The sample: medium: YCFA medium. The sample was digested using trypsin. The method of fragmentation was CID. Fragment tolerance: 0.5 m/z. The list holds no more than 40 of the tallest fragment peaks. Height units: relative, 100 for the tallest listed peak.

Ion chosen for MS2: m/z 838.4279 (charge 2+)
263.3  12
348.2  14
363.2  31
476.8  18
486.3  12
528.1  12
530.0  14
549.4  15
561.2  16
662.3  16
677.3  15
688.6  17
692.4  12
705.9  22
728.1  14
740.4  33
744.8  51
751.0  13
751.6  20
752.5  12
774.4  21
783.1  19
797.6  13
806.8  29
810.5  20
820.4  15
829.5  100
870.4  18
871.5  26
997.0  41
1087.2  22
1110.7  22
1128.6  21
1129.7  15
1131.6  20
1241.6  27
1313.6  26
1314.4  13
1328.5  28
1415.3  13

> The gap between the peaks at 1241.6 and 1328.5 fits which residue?
Gap: 86.9 | Match: serine (S) | Residue mass: 87.0

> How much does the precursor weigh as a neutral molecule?
Computed: 1674.841 Da. Method: (m/z − 1.00728) × 2.

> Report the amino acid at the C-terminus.
Lysine, symbol K.

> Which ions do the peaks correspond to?
363.2 [y3 +TDK], 870.4 [y8], 1128.6 [y10 +EE], 1241.6 [y11 +L], 1328.5 [y12 +S], 348.2 [b3 +M[Oxidation]EA], 677.3 [b6 +SLE], 1087.2 [b10], 1313.6 [b12 +LI], 530.0 [b5-H2O], 829.5 [prec-H2O++], 1129.7 [y10 isotope]

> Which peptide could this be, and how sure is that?
M[Oxidation]EASLEEPAILITDK
P(correct): 99%

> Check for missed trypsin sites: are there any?
There are none.

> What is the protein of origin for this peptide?
Chaperonin GroEL (groEL, A0A1M5YVS5, Butyrivibrio fibrisolvens), residues 209 to 223.

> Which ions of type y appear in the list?
y3, y8, y10, y11 and y12.

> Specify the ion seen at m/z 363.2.
The ion y3 accounts for m/z 363.2: the last 3 residues (TDK), charge 1+.